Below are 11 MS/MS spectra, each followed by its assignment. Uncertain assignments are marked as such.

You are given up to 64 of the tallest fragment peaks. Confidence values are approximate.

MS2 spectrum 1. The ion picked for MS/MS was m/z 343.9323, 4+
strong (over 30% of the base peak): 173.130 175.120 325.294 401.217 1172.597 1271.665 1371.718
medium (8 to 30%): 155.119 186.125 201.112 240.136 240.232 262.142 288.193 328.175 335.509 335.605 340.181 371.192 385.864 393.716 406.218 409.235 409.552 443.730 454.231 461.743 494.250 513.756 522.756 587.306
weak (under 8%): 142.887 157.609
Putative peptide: TVKEEAEK(cam)PER, low, 55%; or TVKEEAE(cam)KPER, very low, 15%
The fragments leave the site open.
Matched peaks (top candidate): 1271.665 -> y10 | 401.217 -> y3 | 1172.597 -> y9 | 173.130 -> a2 | 175.120 -> y1 | 587.306 -> b5 | 393.716 -> y6(2+) | 513.756 -> y8-18(2+) | 522.756 -> y8(2+) | 201.112 -> y3(2+)

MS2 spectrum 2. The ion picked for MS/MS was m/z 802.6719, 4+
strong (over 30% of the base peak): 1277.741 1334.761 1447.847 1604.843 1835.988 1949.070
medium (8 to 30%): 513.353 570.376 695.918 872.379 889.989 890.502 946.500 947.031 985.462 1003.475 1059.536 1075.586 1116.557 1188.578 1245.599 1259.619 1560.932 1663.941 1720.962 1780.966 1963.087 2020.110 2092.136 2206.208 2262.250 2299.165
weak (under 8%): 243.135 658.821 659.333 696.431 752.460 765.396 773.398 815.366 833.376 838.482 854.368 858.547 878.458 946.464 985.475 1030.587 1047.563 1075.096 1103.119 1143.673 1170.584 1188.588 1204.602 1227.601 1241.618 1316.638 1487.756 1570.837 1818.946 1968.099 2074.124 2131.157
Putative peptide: K(cm)DGNASGTTLLEALDC(cam)ILPPTRPTDKPLR, very low, 35%
Matched peaks: 1277.741 -> y11 | 1963.087 -> y17 | 2092.136 -> y18 | 1003.475 -> b10 | 889.989 -> y15(2+) | 1663.941 -> y14 | 1245.599 -> b12 | 1116.557 -> b11 | 985.462 -> b10-18 | 872.379 -> b9-18 | 695.918 -> y12(2+) | 513.353 -> y4 | 1103.119 -> y19(2+) | 2074.124 -> y18-18 | 752.460 -> y13(2+) | 658.821 -> b13(2+) | 1227.601 -> b12-18 | 1316.638 -> b13

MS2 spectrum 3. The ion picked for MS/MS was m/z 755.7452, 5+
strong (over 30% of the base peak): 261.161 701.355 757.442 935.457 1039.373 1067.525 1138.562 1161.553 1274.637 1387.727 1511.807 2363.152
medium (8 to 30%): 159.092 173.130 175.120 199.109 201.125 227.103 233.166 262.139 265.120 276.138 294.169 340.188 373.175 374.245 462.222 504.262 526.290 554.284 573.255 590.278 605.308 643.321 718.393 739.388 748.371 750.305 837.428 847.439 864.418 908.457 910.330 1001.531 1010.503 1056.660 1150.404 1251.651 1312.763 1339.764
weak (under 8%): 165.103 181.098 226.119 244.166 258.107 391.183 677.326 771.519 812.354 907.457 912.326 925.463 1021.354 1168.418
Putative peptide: RHPYFYAPELLYYANKYN(deam)GVFQEC(cam)C(cam)QAEDK, moderate, 70%; or RHPYFYAPELLYYAN(deam)KYNGVFQEC(cam)C(cam)QAEDK, very low, 20%; or RHPYFYAPELLYYANKYNGVFQ(deam)EC(cam)C(cam)QAEDK, very low, 5%
The fragments leave the site open.
Taxon: Bos taurus
Matched peaks (top candidate): 935.457 -> b7 | 1161.553 -> b9 | 1274.637 -> b10 | 1387.727 -> b11 | 701.355 -> b5 | 1039.373 -> y8 | 864.418 -> b6 | 227.103 -> internal PE | 340.188 -> internal PEL | 462.222 -> y4 | 910.330 -> y7 | 526.290 -> a4 | 262.139 -> y2 | 1150.404 -> y9-17 | 750.305 -> y6 | 276.138 -> internal FQ | 554.284 -> b4 | 294.169 -> b2 | 590.278 -> y5 | 199.109 -> internal PE-28 | 373.175 -> y3-18 | 573.255 -> y5-17 | 907.457 -> a7 | 258.107 -> internal QE | 391.183 -> y3

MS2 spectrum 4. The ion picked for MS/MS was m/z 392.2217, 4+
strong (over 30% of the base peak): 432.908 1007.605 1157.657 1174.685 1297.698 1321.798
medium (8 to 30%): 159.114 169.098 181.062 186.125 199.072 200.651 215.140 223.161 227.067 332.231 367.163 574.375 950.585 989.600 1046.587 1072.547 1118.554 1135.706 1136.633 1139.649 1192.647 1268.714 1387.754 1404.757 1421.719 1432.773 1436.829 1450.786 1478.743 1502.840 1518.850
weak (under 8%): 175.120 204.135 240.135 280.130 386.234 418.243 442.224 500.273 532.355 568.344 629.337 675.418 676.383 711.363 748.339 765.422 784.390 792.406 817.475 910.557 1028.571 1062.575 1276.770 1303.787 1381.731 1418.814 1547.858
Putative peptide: EDSVKPGAHLTVKK(cam), moderate, 70%; or EDSVKPGAHLTVK(cam)K, very low, 5%
The fragments leave the site open.
Matched peaks (top candidate): 1007.605 -> y9 | 1321.798 -> y12 | 1436.829 -> y13 | 1118.554 -> b11-17 | 1135.706 -> y10 | 186.125 -> y1-18 | 332.231 -> y2 | 989.600 -> y9-18 | 227.067 -> b2-18 | 910.557 -> y8 | 532.355 -> y4 | 568.344 -> y10(2+) | 784.390 -> b8 | 204.135 -> y1 | 1303.787 -> y12-18 | 1418.814 -> y13-18

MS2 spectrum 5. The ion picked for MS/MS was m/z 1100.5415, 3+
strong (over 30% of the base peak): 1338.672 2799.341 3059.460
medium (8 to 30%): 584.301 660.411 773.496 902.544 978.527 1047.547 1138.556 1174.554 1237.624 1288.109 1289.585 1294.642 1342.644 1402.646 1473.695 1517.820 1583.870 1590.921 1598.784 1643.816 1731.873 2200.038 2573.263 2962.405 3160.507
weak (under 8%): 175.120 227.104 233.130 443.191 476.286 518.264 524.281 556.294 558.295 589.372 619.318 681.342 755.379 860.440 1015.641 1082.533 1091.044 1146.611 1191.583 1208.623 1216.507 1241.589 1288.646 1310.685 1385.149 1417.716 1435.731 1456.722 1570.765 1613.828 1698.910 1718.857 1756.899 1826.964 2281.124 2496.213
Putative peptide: GEATVSFDDPPSAKAAIDWFDGKEFSGNPIK isolated at M+3, low, 45%
Matched peaks: 1338.672 -> y12 | 1473.695 -> b15 | 1174.554 -> y11-17 | 1402.646 -> b14 | 1294.642 -> y24-17(2+) | 1047.547 -> y19(2+) | 1191.583 -> y11 | 1082.533 -> y20-17(2+) | 1091.044 -> y20(2+) | 1385.149 -> b26(2+)

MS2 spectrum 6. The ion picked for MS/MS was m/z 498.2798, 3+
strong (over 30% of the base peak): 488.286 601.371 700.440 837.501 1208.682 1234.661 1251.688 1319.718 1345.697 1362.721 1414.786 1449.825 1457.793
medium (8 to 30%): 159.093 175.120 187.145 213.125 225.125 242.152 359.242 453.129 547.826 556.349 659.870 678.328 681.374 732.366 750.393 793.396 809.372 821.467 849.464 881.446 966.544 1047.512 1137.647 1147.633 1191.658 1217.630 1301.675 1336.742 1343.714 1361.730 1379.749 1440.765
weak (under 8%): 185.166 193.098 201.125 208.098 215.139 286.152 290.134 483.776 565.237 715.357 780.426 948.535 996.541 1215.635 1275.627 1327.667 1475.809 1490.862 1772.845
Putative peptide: LQNK(carb)EHVIEALR, moderate, 75%
Matched peaks: 1251.688 -> y10 | 1234.661 -> y10-17 | 601.371 -> y5 | 1362.721 -> y11-17 | 837.501 -> y7 | 700.440 -> y6 | 488.286 -> y4 | 242.152 -> b2 | 966.544 -> y8 | 1379.749 -> y11 | 175.120 -> y1 | 225.125 -> b2-17 | 359.242 -> y3 | 659.870 -> b11(2+) | 1361.730 -> y11-18 | 793.396 -> b6 | 1137.647 -> y9 | 681.374 -> y11-18(2+) | 483.776 -> y8(2+) | 948.535 -> y8-18 | 286.152 -> internal NK(carb)

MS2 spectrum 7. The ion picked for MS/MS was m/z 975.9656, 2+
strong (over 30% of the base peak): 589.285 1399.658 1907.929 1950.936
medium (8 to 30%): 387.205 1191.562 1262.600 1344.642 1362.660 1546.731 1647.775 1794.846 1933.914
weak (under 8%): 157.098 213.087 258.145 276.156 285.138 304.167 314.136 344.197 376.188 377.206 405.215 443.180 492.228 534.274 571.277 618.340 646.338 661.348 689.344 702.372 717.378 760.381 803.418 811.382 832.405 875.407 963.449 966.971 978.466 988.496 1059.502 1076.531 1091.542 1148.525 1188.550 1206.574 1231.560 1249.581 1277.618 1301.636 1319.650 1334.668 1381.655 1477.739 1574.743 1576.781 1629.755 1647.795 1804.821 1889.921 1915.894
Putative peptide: (carb)-LFTFHADIC(cam)TLPDTEK, moderate, 75%
Matched peaks: 1950.936 -> parent | 589.285 -> y5 | 1399.658 -> y12 | 1262.600 -> y11 | 1794.846 -> y15 | 1191.562 -> y10 | 1362.660 -> b11 | 1546.731 -> y13 | 1344.642 -> b11-18 | 1647.775 -> y14 | 387.205 -> b3-18 | 377.206 -> y3 | 963.449 -> y8 | 689.344 -> b5 | 1076.531 -> y9 | 875.407 -> b7 | 534.274 -> b4-18 | 988.496 -> b8 | 1231.560 -> b10-18 | 760.381 -> b6 | 405.215 -> b3 | 304.167 -> b2 | 702.372 -> y6 | 1249.581 -> b10 | 803.418 -> y7 | 443.180 -> internal PDTE | 571.277 -> y5-18 | 1148.525 -> b9 | 1574.743 -> b13 | 276.156 -> y2 | 157.098 -> b1 | 1334.668 -> a11 | 285.138 -> internal FH | 966.971 -> parent-18(2+) | 661.348 -> a5 | 1804.821 -> b15 | 258.145 -> y2-18 | 1381.655 -> y12-18 | 314.136 -> internal PDT | 1629.755 -> y14-18 | 213.087 -> internal PD | 492.228 -> y4 | 1059.502 -> y9-17

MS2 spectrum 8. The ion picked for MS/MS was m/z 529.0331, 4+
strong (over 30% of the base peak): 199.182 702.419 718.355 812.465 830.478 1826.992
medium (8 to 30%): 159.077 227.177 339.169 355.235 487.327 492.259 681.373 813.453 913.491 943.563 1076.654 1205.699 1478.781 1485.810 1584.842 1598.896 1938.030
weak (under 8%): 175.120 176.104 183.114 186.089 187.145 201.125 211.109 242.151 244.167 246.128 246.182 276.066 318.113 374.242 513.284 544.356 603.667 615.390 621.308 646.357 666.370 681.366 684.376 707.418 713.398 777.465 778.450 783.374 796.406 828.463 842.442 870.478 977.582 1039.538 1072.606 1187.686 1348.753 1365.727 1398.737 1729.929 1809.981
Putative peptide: TGQPMIHIYLDK(cam)ETGKPK, very low, 20%; or TGQPMIHIYLDKETGK(cam)PK, very low, 10%
The fragments leave the site open.
Matched peaks (top candidate): 1826.992 -> y15 | 1938.030 -> y16-17 | 1485.810 -> y12 | 1598.896 -> y13 | 159.077 -> b2 | 355.235 -> y3-17 | 666.370 -> y11-17(2+) | 1072.606 -> y9 | 244.167 -> y2 | 1729.929 -> y14 | 1348.753 -> y11

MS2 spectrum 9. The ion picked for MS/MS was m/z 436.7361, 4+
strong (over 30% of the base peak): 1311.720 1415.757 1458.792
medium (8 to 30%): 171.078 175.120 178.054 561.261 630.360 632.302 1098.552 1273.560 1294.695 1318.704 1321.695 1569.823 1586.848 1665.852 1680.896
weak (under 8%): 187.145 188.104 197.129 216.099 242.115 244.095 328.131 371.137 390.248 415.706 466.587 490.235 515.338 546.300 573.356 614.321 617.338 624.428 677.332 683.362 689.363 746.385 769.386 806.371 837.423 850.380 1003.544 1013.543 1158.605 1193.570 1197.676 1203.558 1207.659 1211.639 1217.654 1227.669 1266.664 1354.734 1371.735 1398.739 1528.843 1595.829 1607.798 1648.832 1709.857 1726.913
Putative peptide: NTLPTKETIEQEK(cam)R, low, 55%; or NTLPTKETIEQE(cam)KR, very low, 15%
The fragments leave the site open.
Matched peaks (top candidate): 1415.757 -> y11 | 1318.704 -> y10 | 175.120 -> y1 | 1569.823 -> b13 | 216.099 -> b2 | 1217.654 -> y9 | 1528.843 -> y12 | 746.385 -> y5 | 1398.739 -> y11-17 | 188.104 -> a2 | 617.338 -> y4

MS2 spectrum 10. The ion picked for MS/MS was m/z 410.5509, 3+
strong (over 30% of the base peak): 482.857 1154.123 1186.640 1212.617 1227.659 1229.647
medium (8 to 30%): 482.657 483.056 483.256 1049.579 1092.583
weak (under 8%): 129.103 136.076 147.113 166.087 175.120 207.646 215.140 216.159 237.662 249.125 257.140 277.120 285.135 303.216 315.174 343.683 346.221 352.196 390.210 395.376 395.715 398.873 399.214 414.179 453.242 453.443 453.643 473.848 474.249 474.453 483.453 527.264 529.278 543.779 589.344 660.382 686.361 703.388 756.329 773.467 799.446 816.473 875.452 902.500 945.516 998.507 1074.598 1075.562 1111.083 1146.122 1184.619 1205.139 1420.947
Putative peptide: HFELGGDKK(carb)R, very low, 20%; or HFELGGDK(carb)KR, very low, 15%
The fragments leave the site open.
Matched peaks (top candidate): 1229.647 -> parent | 1092.583 -> y9 | 285.135 -> b2 | 414.179 -> b3 | 175.120 -> y1 | 816.473 -> y7 | 1075.562 -> y9-17 | 257.140 -> a2 | 799.446 -> y7-17 | 703.388 -> y6 | 945.516 -> y8 | 527.264 -> b4 | 756.329 -> b7 | 589.344 -> y4 | 343.683 -> y6-17(2+) | 237.662 -> y3(2+) | 686.361 -> y6-17 | 352.196 -> y6(2+) | 346.221 -> y2 | 315.174 -> y5-17(2+)

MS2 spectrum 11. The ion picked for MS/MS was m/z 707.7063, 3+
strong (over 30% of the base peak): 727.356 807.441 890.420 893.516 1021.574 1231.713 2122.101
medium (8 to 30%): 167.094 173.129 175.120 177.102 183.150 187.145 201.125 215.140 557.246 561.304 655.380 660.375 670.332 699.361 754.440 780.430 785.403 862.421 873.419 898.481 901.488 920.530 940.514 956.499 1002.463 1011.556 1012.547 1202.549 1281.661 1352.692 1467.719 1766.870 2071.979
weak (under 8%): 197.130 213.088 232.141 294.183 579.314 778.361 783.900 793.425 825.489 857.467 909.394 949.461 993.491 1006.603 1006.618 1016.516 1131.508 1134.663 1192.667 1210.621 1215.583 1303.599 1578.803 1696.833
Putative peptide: (cam)-HSQFIGYPITLFVEKER, very low, 35%; or H(cam)SQFIGYPITLFVEKER, very low, 30%
The fragments leave the site open.
Matched peaks (top candidate): 890.420 -> b7 | 1021.574 -> y8 | 727.356 -> b6 | 1231.713 -> y10 | 807.441 -> y6 | 920.530 -> y7 | 175.120 -> y1 | 660.375 -> y5 | 862.421 -> a7 | 167.094 -> a1 | 699.361 -> a6 | 670.332 -> b5 | 557.246 -> b4 | 561.304 -> y4 | 1134.663 -> y9

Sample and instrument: Source organism: Homo sapiens. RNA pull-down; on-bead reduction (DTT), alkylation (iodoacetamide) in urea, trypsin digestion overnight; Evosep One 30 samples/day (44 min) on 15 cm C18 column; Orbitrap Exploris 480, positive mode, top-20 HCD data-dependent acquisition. Protein cleavage by trypsin. Data acquired on Orbitrap Exploris 480. Fragment peaks have been charge-reduced to 1+ wherever their charge could be determined.